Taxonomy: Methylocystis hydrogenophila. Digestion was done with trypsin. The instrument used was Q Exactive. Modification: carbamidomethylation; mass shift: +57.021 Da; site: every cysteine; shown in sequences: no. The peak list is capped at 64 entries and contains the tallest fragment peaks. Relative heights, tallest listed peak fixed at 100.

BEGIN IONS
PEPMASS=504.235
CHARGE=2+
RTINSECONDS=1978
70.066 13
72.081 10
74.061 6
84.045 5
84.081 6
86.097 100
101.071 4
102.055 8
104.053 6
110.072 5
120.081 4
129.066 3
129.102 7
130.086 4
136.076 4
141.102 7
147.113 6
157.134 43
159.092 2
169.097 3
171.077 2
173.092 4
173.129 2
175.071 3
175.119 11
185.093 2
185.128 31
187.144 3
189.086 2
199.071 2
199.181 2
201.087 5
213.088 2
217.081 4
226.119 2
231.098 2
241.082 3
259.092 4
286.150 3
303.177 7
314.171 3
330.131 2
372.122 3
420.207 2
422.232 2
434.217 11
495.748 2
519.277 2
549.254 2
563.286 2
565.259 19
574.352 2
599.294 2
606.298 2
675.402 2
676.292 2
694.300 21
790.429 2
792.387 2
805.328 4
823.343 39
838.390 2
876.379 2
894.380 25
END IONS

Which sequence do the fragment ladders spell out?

For precursor m/z 504.235 and charge 2+: neutral mass 1006.455 Da.

y ladder from the C-terminus, baseline water + proton = 19.018:
y1 175.119: +156.101 = R
y2 303.177: +128.058 = Q
y3 434.217: +131.040 = M
y4 565.259: +131.042 = M
y5 694.300: +129.041 = E
y6 823.343: +129.043 = E
y7 894.380: +71.037 = A
From the last y ion to the intact peptide (MH+): 113.08 = L/I

The b-ion series, read from the N-terminus, with a start of 1.007 (one proton):
b2 185.128: +184.121 = a gap consistent with A + L/I
b3 314.171: +129.043 = E

The match is LAEEMMQR (calculated mass 1006.458 Da). The masses do not tell L from I, so that choice is not read from the ladders.

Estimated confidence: almost certain, 99%
Annotated peaks: immonium E-H2O at 84.045, immonium L/I at 86.097, immonium Q at 101.071, immonium E at 102.055, immonium M at 104.053, a2 at 157.134, int AE-CO at 173.092, y1 at 175.119, b2 at 185.128, int AE at 201.087, int EE-CO at 231.098, int EE-H2O at 241.082, int EE at 259.092, y2-NH3 at 286.150, y2 at 303.177, b3 at 314.171, int AEE at 330.131, y3 at 434.217, y4 at 565.259, y5-H2O at 676.292, y5 at 694.300, y6-H2O at 805.328, y6 at 823.343, y7 at 894.380